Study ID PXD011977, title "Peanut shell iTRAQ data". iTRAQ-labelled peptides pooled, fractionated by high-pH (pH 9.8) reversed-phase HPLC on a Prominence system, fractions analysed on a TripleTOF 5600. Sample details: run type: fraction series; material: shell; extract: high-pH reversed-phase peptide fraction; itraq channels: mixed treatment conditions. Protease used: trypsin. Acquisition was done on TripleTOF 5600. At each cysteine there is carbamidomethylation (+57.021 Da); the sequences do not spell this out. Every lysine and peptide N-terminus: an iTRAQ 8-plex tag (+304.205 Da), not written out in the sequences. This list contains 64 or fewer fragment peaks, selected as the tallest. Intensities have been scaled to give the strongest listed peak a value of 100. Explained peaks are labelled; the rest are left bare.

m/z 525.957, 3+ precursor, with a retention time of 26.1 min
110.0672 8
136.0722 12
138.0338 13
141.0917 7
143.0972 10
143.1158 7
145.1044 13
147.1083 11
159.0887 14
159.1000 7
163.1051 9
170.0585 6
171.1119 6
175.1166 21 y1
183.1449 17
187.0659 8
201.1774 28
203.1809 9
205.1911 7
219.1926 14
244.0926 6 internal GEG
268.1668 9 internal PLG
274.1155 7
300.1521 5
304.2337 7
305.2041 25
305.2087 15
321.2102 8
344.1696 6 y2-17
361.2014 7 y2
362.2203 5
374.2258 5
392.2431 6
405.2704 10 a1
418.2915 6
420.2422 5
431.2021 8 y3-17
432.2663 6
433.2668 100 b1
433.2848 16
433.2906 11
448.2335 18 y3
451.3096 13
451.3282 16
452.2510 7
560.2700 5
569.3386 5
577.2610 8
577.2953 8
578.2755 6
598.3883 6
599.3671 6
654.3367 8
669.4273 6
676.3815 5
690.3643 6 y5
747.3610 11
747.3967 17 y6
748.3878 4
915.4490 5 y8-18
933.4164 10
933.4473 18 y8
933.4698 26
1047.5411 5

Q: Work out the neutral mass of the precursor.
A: 1574.849 Da = 3 × (m/z − 1.00728).

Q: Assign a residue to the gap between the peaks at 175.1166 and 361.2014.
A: With a residue mass of 186.0793, tryptophan (W) matches the gap of 186.0848.

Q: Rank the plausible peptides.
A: QPLGEGLESWR
Certainty: confident

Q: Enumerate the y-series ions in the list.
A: y1, y2, y3, y5, y6 and y8.